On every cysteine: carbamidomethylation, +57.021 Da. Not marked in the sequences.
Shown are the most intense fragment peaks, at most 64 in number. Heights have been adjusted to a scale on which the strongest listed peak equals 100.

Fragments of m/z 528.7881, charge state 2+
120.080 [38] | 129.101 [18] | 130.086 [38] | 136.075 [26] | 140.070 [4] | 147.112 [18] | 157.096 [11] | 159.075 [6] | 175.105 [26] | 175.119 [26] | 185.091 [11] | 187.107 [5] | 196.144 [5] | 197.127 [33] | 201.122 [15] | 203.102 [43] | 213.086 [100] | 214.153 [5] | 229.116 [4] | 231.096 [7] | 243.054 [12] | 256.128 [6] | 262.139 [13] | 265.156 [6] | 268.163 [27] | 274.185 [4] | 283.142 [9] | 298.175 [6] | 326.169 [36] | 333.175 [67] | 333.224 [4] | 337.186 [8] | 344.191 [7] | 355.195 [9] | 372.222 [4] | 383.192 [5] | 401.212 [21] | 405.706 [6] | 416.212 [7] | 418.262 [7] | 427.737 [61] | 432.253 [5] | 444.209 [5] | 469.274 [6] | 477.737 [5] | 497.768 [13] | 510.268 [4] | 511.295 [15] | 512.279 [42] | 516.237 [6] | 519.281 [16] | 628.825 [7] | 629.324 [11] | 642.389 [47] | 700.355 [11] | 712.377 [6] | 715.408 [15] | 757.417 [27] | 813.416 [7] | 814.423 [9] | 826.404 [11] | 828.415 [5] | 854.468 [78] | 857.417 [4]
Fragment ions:
y1 175.119
y2 274.185
y4 432.253
y5²⁺ 265.156
y6 642.389
y7 757.417
y8 854.468
y8²⁺ 427.737
b2 203.102
y3-NH3 344.191
y5-H2O 511.295
y5-NH3 512.279
b2-H2O 185.091
a2 175.105
internal-PAS 256.128
internal-PDI 326.169
internal-PASV 355.195
Best hit: TTPDIPASVR
Certainty: almost certain, 99%
Other candidates: none found
Monoisotopic mass: 1055.5611 Da
Error: +0.5 ppm
Cleavages seen: 7 of 9
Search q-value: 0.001
Precursor neutral mass: 1055.562 Da

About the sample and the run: Organism: Caenorhabditis elegans. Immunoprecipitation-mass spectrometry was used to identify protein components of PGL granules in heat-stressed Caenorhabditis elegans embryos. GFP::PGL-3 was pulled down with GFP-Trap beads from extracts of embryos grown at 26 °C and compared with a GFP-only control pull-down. Recorded for this sample: material: embryos; treatment: heat stress (26 °C); extract: GFP-Trap immunoprecipitation. Peptides were generated by digestion with trypsin. Which instrument and fragmentation? Orbitrap Exploris 480 and HCD.